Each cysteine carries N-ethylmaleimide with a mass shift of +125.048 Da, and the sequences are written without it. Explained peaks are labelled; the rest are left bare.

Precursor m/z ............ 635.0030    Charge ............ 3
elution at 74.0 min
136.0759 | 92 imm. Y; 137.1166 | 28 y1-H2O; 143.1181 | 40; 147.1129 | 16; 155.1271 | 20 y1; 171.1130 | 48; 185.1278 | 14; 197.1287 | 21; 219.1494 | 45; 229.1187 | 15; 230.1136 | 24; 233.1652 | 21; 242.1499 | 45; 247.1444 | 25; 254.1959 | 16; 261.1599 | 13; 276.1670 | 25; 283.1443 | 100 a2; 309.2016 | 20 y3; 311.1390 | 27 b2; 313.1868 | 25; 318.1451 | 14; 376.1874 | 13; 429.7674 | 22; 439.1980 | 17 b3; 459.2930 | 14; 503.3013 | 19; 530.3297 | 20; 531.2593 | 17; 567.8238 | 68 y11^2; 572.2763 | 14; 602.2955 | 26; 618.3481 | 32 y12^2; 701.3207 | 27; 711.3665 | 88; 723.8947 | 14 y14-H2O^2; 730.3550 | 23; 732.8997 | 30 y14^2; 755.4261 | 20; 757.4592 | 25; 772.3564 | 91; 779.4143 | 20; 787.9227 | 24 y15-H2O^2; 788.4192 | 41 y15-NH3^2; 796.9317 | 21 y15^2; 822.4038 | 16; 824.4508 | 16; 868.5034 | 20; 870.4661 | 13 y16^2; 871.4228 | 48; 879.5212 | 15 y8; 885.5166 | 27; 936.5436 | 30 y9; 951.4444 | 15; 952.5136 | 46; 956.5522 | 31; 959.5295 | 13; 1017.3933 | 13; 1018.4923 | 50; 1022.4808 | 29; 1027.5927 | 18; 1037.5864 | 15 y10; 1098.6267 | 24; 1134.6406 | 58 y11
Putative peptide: YFQTQTPTGGSFIR[+10.0083]PGK[+8.0142]
Confidence in the match: confident, 99%
Next best: nothing close
Modifications: a heavy SILAC label on R14 and a heavy SILAC label on K17 | Elemental formula: C74[13C]12H129N17[15N]6O25 | Monoisotopic mass: 1901.9755 Da | Share of listed intensity explained: 35% | Bond coverage: 10 of 16 | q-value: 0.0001 | Source protein: Tubulin-specific chaperone E (Tbce, A1Z6J5) | Protein's organism: Drosophila melanogaster | Neutral mass: 1901.987 Da | Order not shown by the fragments: T4-Q5, G10-R14, P15-G16

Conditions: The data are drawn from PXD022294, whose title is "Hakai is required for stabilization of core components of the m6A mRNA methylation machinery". The sample was prepared from Drosophila melanogaster. Sample conditions: strain: S2R+; material: cells; silac mix: Hakai knockdown (heavy) vs lacZ control knockdown (light), forward. Enzyme used for proteolysis: trypsin. Fragmentation was carried out by HCD, with Q Exactive Plus as the instrument.